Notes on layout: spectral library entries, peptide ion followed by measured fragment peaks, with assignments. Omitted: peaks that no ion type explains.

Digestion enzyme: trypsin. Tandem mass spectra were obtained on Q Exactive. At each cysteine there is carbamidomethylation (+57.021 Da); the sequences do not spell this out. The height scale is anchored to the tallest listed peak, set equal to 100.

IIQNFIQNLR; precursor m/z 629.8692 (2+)
<peaks>
picco 120.081: 41 <F immonium>
picco 158.093: 6 <y1-NH3>
picco 175.120: 35 <y1>
picco 199.181: 80 <a2>
picco 227.176: 16 <b2>
picco 242.150: 16 <internal-IQ>
picco 243.109: 18 <internal-QN>
picco 262.118: 8 <internal-NF>
picco 288.203: 7 <y2>
picco 355.232: 7 <b3>
picco 385.219: 8 <y3-NH3>
picco 390.179: 12 <internal-QNF>
picco 402.248: 19 <y3>
picco 513.280: 11 <y4-NH3>
picco 530.305: 56 <y4>
picco 643.392: 53 <y5>
picco 790.459: 43 <y6>
picco 887.475: 15 <y7-NH3>
picco 904.505: 84 <y7>
picco 1015.535: 34 <y8-NH3>
picco 1032.560: 100 <y8>
picco 1145.649: 7 <y9>
</peaks>
Confidence: 99%

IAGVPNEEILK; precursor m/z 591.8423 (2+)
<peaks>
picco 102.055: 7 <E immonium>
picco 129.103: 52 <y1-H2O>
picco 130.087: 17 <y1-NH3>
picco 147.113: 22 <y1>
picco 157.134: 51 <a2>
picco 185.129: 77 <b2>
picco 242.151: 100 <b3>
picco 260.197: 8 <y2>
picco 341.147: 28 <internal-PNE>
picco 372.177: 4 <internal-EEI>
picco 373.136: 10 <internal-NEE>
picco 373.282: 6 <y3>
picco 421.736: 9 <y7++>
picco 470.189: 74 <internal-PNEE>
picco 583.273: 38 <internal-PNEEI>
picco 631.364: 4 <y5>
picco 745.408: 9 <y6>
picco 842.465: 82 <y7>
picco 998.562: 4 <y9>
</peaks>
Confidence: 99%

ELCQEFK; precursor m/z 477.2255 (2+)
<peaks>
picco 101.070: 18 <Q immonium>
picco 102.056: 20 <a1>
picco 120.081: 43 <F immonium>
picco 129.103: 65 <y1-H2O>
picco 130.087: 44 <y1-NH3>
picco 133.044: 100 <C(cam) immonium>
picco 147.113: 64 <y1>
picco 215.140: 71 <a2>
picco 225.124: 19 <b2-H2O>
picco 276.171: 7 <y2-H2O>
picco 294.182: 53 <y2>
picco 385.156: 13 <b3-H2O>
picco 400.129: 8 <internal-CQE-H2O>
picco 405.216: 32 <y3-H2O>
picco 418.140: 39 <internal-CQE>
picco 423.226: 8 <y3>
picco 533.268: 11 <y4-H2O>
picco 534.256: 41 <y4-NH3>
picco 551.284: 9 <y4>
picco 694.288: 7 <y5-NH3>
picco 711.314: 39 <y5>
</peaks>
Confidence: 99%

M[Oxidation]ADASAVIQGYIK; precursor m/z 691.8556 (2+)
<peaks>
picco 101.071: 8 <Q immonium>
picco 129.103: 32 <y1-H2O>
picco 130.087: 20 <y1-NH3>
picco 136.076: 37 <Y immonium>
picco 147.113: 33 <y1>
picco 155.082: 31 <b2-CH4SO>
picco 159.077: 13 <internal-AS>
picco 171.113: 4 <internal-AV>
picco 187.071: 7 <internal-AD>
picco 191.086: 100 <a2>
picco 212.104: 8 <internal-ASA-H2O>
picco 219.080: 85 <b2>
picco 230.112: 4 <internal-ASA>
picco 242.151: 18 <internal-IQ>
picco 258.145: 13 <internal-SAV>
picco 260.198: 21 <y2>
picco 270.109: 30 <b3-CH4SO>
picco 299.172: 13 <internal-IQG>
picco 316.098: 13 <b3-H2O>
picco 329.182: 8 <internal-ASAV>
picco 334.108: 49 <b3>
picco 341.148: 10 <b4-CH4SO>
picco 345.140: 11 <internal-ADAS>
picco 349.151: 24 <internal-QGY>
picco 405.145: 11 <b4>
picco 423.261: 13 <y3>
picco 462.238: 12 <internal-IQGY>
picco 474.169: 6 <b5-H2O>
picco 480.283: 46 <y4>
picco 591.318: 26 <y5-NH3>
picco 598.284: 7 <b7-CH4SO>
picco 608.342: 31 <y5>
picco 721.424: 39 <y6>
picco 820.495: 18 <y7>
picco 891.534: 25 <y8>
picco 978.561: 21 <y9>
picco 1049.600: 12 <y10>
picco 1164.625: 13 <y11>
</peaks>
Confidence: 99%

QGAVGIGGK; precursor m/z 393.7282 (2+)
<peaks>
picco 101.071: 14 <a1>
picco 129.066: 4 <internal-GA>
picco 129.103: 65 <y1-H2O>
picco 130.087: 37 <y1-NH3>
picco 143.118: 35 <internal-AV-CO>
picco 147.113: 35 <y1>
picco 157.097: 4 <internal-VG>
picco 168.077: 27 <b2-H2O>
picco 169.061: 8 <b2-NH3>
picco 171.112: 8 <internal-AV>
picco 186.124: 11 <y2-H2O>
picco 187.109: 6 <y2-NH3>
picco 204.135: 35 <y2>
picco 228.133: 5 <internal-GAV>
picco 239.114: 18 <b3-H2O>
picco 240.097: 8 <b3-NH3>
picco 261.156: 100 <y3>
picco 338.181: 7 <b4-H2O>
picco 339.167: 5 <b4-NH3>
picco 374.240: 8 <y4>
picco 431.263: 97 <y5>
picco 508.287: 5 <b6-H2O>
picco 530.329: 10 <y6>
</peaks>
Confidence: 99%